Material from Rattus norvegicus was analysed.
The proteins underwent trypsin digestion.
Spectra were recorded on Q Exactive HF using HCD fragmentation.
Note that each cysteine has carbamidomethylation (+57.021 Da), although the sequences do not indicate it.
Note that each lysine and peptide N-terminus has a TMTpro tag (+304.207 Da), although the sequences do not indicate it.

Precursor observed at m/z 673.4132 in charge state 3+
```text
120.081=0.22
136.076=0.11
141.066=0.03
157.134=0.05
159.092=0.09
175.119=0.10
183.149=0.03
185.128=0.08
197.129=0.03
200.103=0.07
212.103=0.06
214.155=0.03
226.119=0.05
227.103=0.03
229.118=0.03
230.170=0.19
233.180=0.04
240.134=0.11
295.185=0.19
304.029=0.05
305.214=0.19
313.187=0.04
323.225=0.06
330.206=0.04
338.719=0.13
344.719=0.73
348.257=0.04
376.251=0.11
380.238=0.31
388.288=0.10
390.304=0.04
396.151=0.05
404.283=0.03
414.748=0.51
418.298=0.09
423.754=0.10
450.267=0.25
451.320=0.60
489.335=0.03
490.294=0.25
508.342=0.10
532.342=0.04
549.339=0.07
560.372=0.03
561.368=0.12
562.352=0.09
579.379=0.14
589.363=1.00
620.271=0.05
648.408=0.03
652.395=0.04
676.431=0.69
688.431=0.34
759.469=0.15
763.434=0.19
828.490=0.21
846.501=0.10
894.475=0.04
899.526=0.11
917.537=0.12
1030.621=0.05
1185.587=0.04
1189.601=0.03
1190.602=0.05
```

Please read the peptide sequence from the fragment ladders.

The precursor m/z of 673.4132 at charge 3+ translates to a neutral mass of 2017.218 Da.

y ladder from the C-terminus, baseline water + proton = 19.018:
y1 451.320: +432.302 = K(+304.21)
y2 579.379: +128.059 = Q
y3 676.431: +97.052 = P
Final y -> MH+: 1341.79 = an unread stretch

b ions: N-terminus first, starting mass one proton (1.007):
b1 376.251: +375.244 = A with the terminal +304.21
b2 490.294: +114.043 = N
b3 589.363: +99.069 = V
b4 688.431: +99.068 = V
b5 759.469: +71.038 = A
b6 846.501: +87.032 = S
b7 917.537: +71.036 = A
b8 1030.621: +113.084 = L/I

The complement of y 676.431 lies 312.18 from b 1030.621: an unread stretch

That gives ANVVASAL[312.18 Da]PQK; these steps do not settle the rest. I and L are not distinguished.

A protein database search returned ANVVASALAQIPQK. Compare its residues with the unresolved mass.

AQI accounts for the 312.18 gap (calc. 312.180).
Whole peptide: calculated 2017.218 Da, measured 2017.218.

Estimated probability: 99%
Fragment annotation: 589.363 -> b3, 676.431 -> y3, 451.320 -> y1, 688.431 -> b4, 490.294 -> b2, 828.490 -> b6-H2O, 305.214 -> intact tag, 759.469 -> b5, 579.379 -> y2, 338.719 -> y3^2+, 917.537 -> b7, 561.368 -> a3, 899.526 -> b7-H2O, 376.251 -> b1, 846.501 -> b6, 562.352 -> y2-NH3, 185.128 -> internal-AL, 200.103 -> internal-AQ, 157.134 -> internal-AL-CO, 1030.621 -> b8, 226.119 -> internal-PQ, 348.257 -> a1, 313.187 -> internal-NVV, 330.206 -> y3-NH3^2+